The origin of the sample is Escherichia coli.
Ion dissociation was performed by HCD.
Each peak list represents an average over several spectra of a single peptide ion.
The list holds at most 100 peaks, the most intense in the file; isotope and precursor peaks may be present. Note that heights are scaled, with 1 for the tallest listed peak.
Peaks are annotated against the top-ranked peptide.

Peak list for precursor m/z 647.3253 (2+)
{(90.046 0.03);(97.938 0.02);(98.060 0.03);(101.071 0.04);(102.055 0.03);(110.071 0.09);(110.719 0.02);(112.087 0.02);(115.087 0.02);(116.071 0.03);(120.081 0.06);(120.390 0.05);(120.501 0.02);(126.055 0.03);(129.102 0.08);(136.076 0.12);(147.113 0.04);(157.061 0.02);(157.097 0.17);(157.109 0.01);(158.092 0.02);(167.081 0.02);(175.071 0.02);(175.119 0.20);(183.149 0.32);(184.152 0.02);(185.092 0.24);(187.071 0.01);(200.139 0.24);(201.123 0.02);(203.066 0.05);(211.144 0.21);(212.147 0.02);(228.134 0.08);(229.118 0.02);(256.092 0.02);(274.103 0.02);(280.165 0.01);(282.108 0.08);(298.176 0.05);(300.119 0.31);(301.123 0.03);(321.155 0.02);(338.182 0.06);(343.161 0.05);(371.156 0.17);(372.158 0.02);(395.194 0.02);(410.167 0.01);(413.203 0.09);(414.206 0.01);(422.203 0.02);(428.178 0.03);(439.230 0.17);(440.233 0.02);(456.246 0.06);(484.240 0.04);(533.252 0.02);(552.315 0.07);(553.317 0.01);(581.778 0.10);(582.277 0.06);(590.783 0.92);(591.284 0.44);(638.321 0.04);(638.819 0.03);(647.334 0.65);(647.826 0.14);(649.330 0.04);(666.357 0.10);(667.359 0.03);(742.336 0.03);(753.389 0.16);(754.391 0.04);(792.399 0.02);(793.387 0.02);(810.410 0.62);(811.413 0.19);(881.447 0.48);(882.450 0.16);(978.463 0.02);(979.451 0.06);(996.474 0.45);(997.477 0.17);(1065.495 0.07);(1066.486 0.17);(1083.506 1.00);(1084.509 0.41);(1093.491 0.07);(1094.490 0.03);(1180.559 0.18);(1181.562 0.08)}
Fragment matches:
| m/z | ion |
|---|---|
| 112.087 | imm(R-17) |
| 136.076 | imm(Y) |
| 157.097 | int(PS-28) |
| 157.109 | y1-18 |
| 158.092 | y1-17 |
| 167.081 | int(PS-18) |
| 175.071 | int(SD-28) |
| 175.119 | y1 |
| 183.149 | a2 |
| 184.152 | a2 iso1 |
| 185.092 | int(PS) |
| 187.071 | int(DA) |
| 200.139 | int(NI-28) |
| 203.066 | int(SD) |
| 211.144 | b2 |
| 212.147 | b2 iso1 |
| 228.134 | int(NI) |
| 256.092 | int(SDA-18) |
| 274.103 | int(SDA) |
| 280.165 | b3-18 |
| 282.108 | int(PSD-18) |
| 298.176 | b3 |
| 300.119 | int(PSD) |
| 301.123 | int(PSD) iso1 |
| 321.155 | y2-17 |
| 338.182 | y2 |
| 371.156 | int(PSDA) |
| 372.158 | int(PSDA) iso1 |
| 395.194 | b4-18 |
| 413.203 | b4 |
| 414.206 | b4 iso1 |
| 422.203 | y3-17 |
| 428.178 | int(PSDAG) |
| 439.230 | y3 |
| 440.233 | y3 iso1 |
| 456.246 | a5 |
| 484.240 | b5 |
| 533.252 | y10-18(2+) |
| 552.315 | y4 |
| 553.317 | y4 iso1 |
| 581.778 | y11-18(2+) |
| 582.277 | y11-18(2+) iso1 |
| 590.783 | y11(2+) |
| 591.284 | y11(2+) iso1 |
| 638.321 | parent-18(2+) |
| 638.819 | parent-18(2+) iso1 |
| 647.334 | parent(2+) |
| 647.826 | parent(2+) iso1 |
| 649.330 | y5-17 |
| 666.357 | y5 |
| 667.359 | y5 iso1 |
| 742.336 | b8 |
| 753.389 | y6 |
| 754.391 | y6 iso1 |
| 792.399 | y7-18 |
| 793.387 | y7-17 |
| 810.410 | y7 |
| 811.413 | y7 iso1 |
| 881.447 | y8 |
| 882.450 | y8 iso1 |
| 978.463 | y9-18 |
| 979.451 | y9-17 |
| 996.474 | y9 |
| 997.477 | y9 iso1 |
| 1065.495 | y10-18 |
| 1066.486 | y10-17 |
| 1083.506 | y10 |
| 1084.509 | y10 iso1 |
| 1180.559 | y11 |
| 1181.562 | y11 iso1 |
Peptide candidates:
1. LPSDAGSNITYR, probability 0.99
Formula: C55H88N16O20; Theoretical neutral mass: 1292.6361 Da; Backbone bonds with an ion: 11 of 11; Protein: Chaperone protein FimC (fimC, P31697); Location: 213-224; Taxon: Escherichia coli; Order not shown by the fragments: none